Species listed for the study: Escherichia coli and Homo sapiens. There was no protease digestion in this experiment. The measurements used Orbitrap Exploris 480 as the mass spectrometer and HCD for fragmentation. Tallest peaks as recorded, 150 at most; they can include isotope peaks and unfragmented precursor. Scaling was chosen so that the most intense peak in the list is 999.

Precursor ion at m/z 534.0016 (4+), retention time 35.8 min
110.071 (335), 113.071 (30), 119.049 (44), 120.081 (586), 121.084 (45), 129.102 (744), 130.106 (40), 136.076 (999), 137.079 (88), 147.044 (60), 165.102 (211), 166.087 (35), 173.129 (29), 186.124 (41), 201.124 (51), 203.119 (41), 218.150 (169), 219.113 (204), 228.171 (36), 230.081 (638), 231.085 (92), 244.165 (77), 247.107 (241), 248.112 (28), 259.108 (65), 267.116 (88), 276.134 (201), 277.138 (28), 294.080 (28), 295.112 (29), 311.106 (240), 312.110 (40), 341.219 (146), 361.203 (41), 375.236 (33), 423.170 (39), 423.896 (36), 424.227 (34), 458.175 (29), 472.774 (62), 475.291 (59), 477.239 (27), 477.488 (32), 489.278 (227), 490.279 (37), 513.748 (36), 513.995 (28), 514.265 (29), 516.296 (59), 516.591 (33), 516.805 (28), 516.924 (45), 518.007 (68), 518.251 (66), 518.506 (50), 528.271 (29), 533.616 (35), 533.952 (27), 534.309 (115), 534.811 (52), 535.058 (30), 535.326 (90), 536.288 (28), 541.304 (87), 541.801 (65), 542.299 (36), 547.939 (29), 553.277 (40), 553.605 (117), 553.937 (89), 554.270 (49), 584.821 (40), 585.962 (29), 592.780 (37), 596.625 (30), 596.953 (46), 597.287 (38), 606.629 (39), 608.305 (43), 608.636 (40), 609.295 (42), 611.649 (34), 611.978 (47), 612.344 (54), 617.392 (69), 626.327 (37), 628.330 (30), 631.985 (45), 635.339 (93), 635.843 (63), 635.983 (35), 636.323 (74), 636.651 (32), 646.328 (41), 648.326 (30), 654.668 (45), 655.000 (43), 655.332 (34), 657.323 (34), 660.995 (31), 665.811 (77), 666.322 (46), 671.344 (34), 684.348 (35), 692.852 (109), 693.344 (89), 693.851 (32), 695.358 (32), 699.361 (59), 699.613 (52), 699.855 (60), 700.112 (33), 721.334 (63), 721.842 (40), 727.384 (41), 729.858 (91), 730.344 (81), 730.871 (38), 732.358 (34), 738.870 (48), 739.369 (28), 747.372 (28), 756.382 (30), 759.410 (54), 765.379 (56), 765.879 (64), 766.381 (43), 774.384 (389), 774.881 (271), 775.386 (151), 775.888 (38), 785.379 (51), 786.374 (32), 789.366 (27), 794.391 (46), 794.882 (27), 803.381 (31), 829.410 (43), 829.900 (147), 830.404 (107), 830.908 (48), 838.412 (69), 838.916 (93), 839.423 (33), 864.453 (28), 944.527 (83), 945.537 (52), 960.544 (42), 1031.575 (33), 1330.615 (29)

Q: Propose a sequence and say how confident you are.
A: YM(ox)FQYDSTHGKFHGTVKA
Confidence: 99%

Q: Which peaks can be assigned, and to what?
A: 110.07 [immonium H]; 120.08 [immonium F]; 121.08 [immonium F isotope]; 136.08 [immonium Y]; 137.08 [immonium Y isotope]; 186.12 [int. GK]; 201.12 [y2-NH3]; 218.15 [y2]; 228.17 [int. VK]; 247.11 [b2-CH4SO]; 248.11 [b2-CH4SO isotope]; 267.12 [int. M(ox)F-CO]; 276.13 [int. FQ]; 277.14 [int. FQ isotope]; 295.11 [int. M(ox)F]; 311.11 [b2]; 312.11 [b2 isotope]; 361.20 [y10(3+)]; 423.17 [int. M(ox)FQ]; 423.90 [y12(3+)]; 424.23 [int. THGK]; 458.18 [b3]; 472.77 [y9(2+)]; 475.29 [y5]; 516.59 [y14(3+)]; 516.92 [y14(3+) isotope]; 541.30 [y10(2+)]; 541.80 [y10(2+) isotope]; 542.30 [y10(2+) 2nd isotope]; 608.31 [y16(3+)]; 608.64 [y16(3+) isotope]; 612.34 [y6]; 626.33 [y12-H2O(2+)]; 635.34 [y12(2+)]; 635.84 [y12(2+) isotope]; 657.32 [y17(3+)]; 684.35 [y13-NH3(2+)]; 692.85 [y13(2+)]; 759.41 [y7]; 765.38 [y14-H2O(2+)]; 765.88 [y14-NH3(2+)]; 766.38 [y14-NH3(2+) isotope]; 774.38 [y14(2+)]; 774.88 [y14(2+) isotope]; 775.39 [y14(2+) 2nd isotope]; 775.89 [y14(2+) 3rd isotope]; 829.41 [y15-H2O(2+)]; 829.90 [y15-NH3(2+)]; 830.40 [y15-NH3(2+) isotope]; 830.91 [y15-NH3(2+) 2nd isotope]; 838.41 [y15(2+)]; 838.92 [y15(2+) isotope]; 839.42 [y15(2+) 2nd isotope]; 944.53 [y9]; 945.54 [y9 isotope]

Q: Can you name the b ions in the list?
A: b2 and b3.

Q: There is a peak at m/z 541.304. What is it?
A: The ion y10(2+) gives the peak at m/z 541.304; it corresponds to the last 10 residues (HGKFHGTVKA), charge 2+.

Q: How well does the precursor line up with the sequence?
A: Calculated m/z 534.0019 implies an error of -0.6 ppm.

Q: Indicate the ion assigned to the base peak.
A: What appears at m/z 136.076 is immonium Y, namely the immonium ion of tyrosine.